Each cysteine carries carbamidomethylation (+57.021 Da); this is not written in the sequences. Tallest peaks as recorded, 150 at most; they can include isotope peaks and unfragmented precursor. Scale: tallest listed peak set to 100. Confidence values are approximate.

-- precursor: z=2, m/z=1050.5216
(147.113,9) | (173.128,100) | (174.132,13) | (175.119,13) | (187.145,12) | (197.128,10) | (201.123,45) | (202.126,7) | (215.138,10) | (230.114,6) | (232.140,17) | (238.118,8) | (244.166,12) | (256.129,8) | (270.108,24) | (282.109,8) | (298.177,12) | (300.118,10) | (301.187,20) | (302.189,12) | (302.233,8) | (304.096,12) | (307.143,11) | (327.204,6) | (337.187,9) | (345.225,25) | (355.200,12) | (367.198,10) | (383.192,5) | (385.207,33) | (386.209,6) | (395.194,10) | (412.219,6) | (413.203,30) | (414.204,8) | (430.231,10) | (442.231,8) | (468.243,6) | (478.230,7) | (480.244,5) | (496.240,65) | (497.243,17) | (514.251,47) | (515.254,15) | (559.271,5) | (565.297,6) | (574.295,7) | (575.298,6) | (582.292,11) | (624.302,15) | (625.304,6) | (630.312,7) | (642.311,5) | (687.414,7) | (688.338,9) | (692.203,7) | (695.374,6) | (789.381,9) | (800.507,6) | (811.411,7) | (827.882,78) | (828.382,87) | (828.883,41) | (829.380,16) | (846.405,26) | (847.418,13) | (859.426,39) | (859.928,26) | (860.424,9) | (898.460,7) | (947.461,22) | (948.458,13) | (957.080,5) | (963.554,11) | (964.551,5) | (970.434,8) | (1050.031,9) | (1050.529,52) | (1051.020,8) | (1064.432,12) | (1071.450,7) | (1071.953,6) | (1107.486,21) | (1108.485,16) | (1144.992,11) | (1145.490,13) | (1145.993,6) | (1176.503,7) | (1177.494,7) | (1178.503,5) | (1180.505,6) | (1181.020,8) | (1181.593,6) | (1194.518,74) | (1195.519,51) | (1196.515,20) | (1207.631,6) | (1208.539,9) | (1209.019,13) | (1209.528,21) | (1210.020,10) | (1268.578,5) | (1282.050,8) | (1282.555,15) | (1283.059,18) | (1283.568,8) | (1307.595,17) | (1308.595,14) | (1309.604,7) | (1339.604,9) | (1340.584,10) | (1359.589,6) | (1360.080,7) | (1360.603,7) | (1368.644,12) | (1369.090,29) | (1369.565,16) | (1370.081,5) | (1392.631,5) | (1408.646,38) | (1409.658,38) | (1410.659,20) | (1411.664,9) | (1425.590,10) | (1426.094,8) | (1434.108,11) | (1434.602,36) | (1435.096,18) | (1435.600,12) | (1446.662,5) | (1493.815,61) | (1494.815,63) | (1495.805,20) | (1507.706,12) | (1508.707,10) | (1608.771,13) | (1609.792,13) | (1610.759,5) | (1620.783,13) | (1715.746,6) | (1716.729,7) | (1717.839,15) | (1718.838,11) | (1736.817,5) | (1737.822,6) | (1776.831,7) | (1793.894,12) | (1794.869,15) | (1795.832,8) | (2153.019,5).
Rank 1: PGDLPPLAADFVEDKEVCK
Assignment confidence: very low, 35%
Could also be: something else - moderate, 65%
Measured neutral mass: 2099.029 Da
Matched peaks: {"859.426": "y15^2+", "859.928": "y15^2+ isotope", "270.108": "b3", "1717.839": "y15", "1620.783": "y14", "1793.894": "b17", "1718.838": "y15 isotope", "307.143": "y2", "147.113": "y1", "860.424": "y15^2+ 2nd isotope", "480.244": "b5", "383.192": "b4", "1268.578": "y10"}

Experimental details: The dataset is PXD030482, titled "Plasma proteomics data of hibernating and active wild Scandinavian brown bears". The sample was sourced from Ursus arctos arctos. Conditions of this sample: material: blood plasma (EDTA); extract: 50K MWCO filter permeate. Digestion enzyme: trypsin. Spectra were recorded on Q Exactive HF using HCD fragmentation.